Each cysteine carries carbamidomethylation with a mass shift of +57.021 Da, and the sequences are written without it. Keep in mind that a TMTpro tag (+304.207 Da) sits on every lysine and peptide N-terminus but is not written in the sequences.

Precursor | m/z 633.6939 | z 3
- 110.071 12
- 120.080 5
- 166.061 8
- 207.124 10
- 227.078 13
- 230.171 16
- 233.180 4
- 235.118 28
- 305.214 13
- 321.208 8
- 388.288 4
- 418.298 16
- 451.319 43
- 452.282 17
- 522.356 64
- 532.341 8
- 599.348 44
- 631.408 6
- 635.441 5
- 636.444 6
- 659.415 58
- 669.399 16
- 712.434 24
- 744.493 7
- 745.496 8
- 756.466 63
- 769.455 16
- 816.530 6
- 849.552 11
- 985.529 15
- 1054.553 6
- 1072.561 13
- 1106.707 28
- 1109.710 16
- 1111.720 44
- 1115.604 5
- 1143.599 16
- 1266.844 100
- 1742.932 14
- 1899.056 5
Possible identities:
1. FFLGTDSAPHAK (very strong, 99%)
Calculated monoisotopic mass: 1898.0547 Da | Precursor error: +2.7 ppm | Matched intensity: 57% | Backbone bonds with an ion: 10 of 11 | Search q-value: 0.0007 | Order not fixed by the main ion series: T5-D6
Peak labels:
* 451.319 = y1
* 522.356 = y2
* 659.415 = y3
* 756.466 = y4
* 452.282 = b1
* 599.348 = b2
* 712.434 = b3
* 769.455 = b4
* 985.529 = b6
* 1072.561 = b7
* 1143.599 = b8
* 1054.553 = b7-H2O
* 1115.604 = a8
* 1899.056 = prec
* 207.124 = PH-CO internal
* 235.118 = PH internal
* 110.071 = imm. H
* 120.080 = imm. F
* 305.214 = cleaved tag

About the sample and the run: Protease: trypsin. Tandem mass spectra were obtained on Orbitrap Exploris 480. Fragments with a clear isotope pattern were recalculated as singly charged ions.